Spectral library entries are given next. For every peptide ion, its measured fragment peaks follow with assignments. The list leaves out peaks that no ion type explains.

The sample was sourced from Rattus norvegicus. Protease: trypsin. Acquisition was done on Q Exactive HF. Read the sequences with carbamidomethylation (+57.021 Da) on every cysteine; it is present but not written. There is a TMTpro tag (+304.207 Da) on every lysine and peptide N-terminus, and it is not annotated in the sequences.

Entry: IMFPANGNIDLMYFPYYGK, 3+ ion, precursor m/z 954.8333
120.081	38	imm. F
136.076	44	imm. Y
201.123	7	int ID-CO
229.118	8	int ID
233.128	15	int PY-CO
261.124	11	int PY
283.140	8	int PAN
305.215	16	cleaved tag
390.304	5	a1
418.299	20	b1
451.320	58	y1
454.204	5	int PANGN
508.341	36	y2
549.339	22	b2
567.291	5	int PANGNI
668.417	5	a3
671.406	33	y3
696.408	100	b3
834.468	14	y4
864.503	35	b5
931.520	95	y5
978.540	22	b6
1035.561	25	b7
1036.564	26	b7 13C
1078.589	16	y6
1131.590	7	b8-H2O
1149.604	23	b8
1234.702	7	a9
1241.650	6	y7
1262.688	35	b9
1360.692	20	b10-NH3
1377.715	14	b10
1490.803	6	b11
Confidence: 99%